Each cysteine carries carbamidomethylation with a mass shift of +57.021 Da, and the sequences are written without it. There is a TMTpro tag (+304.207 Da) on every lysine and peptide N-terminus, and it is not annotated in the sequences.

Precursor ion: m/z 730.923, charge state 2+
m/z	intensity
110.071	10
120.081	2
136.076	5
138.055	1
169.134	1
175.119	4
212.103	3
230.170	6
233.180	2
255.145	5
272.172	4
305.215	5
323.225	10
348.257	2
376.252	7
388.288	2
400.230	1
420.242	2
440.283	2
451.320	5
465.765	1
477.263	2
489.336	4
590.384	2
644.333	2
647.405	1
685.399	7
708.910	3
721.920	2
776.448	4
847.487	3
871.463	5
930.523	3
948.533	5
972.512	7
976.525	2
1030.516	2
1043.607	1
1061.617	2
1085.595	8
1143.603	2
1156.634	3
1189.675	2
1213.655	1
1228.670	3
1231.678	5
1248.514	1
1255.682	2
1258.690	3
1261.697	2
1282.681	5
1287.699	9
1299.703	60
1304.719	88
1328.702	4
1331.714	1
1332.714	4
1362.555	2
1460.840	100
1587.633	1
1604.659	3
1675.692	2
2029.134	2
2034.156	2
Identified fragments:
175.119: y1+ +R
272.172: y2+ +P
400.230: y3+ +Q
685.399: y6+ +ATL
871.463: y8+ +GE
972.512: y9+ +T
1085.595: y10+ +L
376.252: b1+ +A
489.336: b2+ +L
590.384: b3+ +T
647.405: b4+ +G
776.448: b5+ +E
847.487: b6+ +A
948.533: b7+ +T
1061.617: b8+ +L
1189.675: b9+ +Q
255.145: y2-NH3+
930.523: b7-H2O+
1043.607: b8-H2O+
348.257: a1+
721.920: parent-H2O++
1460.840: parent+
305.215: intact tag
Proposed sequence: ALTGEATLQPR [very high]
PTMs: only the fixed ones
Monoisotopic mass: 1459.8319 Da
Share of listed intensity explained: 41%
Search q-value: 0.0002
Observed mass: 1459.831 Da
Stretches of unproven order: none

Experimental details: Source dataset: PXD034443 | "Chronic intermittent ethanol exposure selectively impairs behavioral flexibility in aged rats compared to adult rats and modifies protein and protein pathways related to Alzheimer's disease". The specimen is from Rattus norvegicus. Protein digestion was performed with trypsin. The mass spectrometer used for acquisition was Q Exactive HF.